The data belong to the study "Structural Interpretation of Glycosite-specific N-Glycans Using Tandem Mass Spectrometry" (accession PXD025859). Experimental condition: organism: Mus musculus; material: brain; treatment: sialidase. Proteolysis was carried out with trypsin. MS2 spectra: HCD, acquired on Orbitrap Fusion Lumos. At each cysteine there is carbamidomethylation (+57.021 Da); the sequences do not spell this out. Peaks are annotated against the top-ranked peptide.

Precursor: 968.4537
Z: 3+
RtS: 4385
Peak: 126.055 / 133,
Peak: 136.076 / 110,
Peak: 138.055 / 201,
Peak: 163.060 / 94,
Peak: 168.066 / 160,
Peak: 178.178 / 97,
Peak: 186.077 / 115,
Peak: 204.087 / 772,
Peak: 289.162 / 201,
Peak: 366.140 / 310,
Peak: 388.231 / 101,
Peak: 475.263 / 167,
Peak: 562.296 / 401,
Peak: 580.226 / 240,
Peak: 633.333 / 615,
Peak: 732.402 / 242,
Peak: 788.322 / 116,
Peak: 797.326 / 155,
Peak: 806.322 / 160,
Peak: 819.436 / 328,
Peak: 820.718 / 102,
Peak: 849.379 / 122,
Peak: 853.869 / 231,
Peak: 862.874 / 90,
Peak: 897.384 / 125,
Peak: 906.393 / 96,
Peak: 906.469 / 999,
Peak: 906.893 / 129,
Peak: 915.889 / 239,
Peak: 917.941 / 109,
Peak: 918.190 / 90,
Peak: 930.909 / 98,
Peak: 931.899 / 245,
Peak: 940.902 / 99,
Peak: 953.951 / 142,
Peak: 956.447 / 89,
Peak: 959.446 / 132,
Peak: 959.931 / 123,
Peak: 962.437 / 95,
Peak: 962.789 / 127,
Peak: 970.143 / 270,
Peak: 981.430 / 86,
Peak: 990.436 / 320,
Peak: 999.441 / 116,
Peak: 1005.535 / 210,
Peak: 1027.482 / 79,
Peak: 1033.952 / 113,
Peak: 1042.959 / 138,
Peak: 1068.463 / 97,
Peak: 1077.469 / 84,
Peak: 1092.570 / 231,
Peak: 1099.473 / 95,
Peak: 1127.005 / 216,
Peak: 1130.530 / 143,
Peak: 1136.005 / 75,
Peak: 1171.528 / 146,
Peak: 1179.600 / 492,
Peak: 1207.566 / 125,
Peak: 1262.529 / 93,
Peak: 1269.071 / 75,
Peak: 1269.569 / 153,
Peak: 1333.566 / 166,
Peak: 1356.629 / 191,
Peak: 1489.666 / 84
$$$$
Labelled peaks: y3 (289.162), y4 (388.231), y5 (475.263), y6 (562.296), y7 (633.333), y8 (732.402), y9 (819.436), y10 (906.469), y11 (1005.535), y12 (1092.570), y13 (1179.600), y25++ (1207.566), b17++ (862.874), b18++ (906.393), b20++ (999.441), b21++ (1042.959), b23++ (1136.005), b24++ (1171.528), b16-H2O++ (797.326), b17-H2O++ (853.869), b18-H2O++ (897.384), b19-H2O++ (940.902), b20-H2O++ (990.436), b21-H2O++ (1033.952), b22-H2O++ (1077.469), b23-H2O++ (1127.005), parent-H2O+++ (962.437), b18++ isotope (906.893)
Candidate sequences:
- MAMGVSALTHS[Phospho]PSSSSISSVSSVASSVGGR: uncertain, 45%
- MAMGVS[Phospho]ALTHSPSSSSISSVSSVASSVGGR: outside chance, 10%
- MAMGVSALTHSPS[Phospho]SSSISSVSSVASSVGGR: outside chance, 10%
- MAMGVSALTHSPSSS[Phospho]SISSVSSVASSVGGR: outside chance, 5%
The site of the modification is ambiguous.
Measured neutral mass: 2902.339 Da